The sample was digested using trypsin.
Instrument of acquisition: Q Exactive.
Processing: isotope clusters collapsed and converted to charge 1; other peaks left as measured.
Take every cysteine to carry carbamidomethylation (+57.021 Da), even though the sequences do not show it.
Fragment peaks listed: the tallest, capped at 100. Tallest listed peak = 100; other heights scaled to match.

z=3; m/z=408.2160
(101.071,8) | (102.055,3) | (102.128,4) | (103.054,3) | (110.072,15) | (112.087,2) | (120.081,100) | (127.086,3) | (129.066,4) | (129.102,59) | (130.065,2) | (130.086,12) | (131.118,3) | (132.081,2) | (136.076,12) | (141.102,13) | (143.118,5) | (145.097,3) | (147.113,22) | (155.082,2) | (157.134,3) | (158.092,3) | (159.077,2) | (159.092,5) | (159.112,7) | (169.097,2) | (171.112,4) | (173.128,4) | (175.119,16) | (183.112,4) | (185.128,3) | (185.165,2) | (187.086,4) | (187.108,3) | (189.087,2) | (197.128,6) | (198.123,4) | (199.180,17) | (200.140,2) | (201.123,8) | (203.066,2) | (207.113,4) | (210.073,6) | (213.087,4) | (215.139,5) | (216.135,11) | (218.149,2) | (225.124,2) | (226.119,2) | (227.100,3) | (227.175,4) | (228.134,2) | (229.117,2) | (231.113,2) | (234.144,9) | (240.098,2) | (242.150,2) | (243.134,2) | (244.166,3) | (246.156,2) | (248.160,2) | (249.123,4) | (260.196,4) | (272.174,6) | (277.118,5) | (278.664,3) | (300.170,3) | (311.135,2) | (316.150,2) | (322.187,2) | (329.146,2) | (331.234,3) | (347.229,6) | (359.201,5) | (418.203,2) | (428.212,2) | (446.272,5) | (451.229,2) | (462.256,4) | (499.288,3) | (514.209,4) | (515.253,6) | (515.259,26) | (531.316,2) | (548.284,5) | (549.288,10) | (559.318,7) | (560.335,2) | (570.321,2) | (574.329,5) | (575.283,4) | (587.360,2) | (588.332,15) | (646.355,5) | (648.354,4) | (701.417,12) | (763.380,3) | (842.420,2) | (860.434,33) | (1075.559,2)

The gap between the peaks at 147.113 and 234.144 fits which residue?
The spacing comes out at 87.031. That corresponds to serine (S), residue mass 87.032.

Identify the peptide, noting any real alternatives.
{"FSKPDVSDLSK": 0.99}

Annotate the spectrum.
120.081  Imm-F
129.102  y1-H2O
130.086  y1-NH3
147.113  y1
207.113  a2
216.135  y2-H2O
234.144  y2
316.150  int. SDL
347.229  y3
428.212  int. SKPD
462.256  y4
549.288  y5
575.283  b5
648.354  y6
763.380  y7
842.420  y8-H2O
860.434  y8
1075.559  y10

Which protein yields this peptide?
PRA1 family protein (arl6ip5b, Q6DGQ9), residues 22 to 32.

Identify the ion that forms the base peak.
At m/z 120.081: Imm-F, corresponding to the immonium ion of phenylalanine.

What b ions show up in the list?
b5.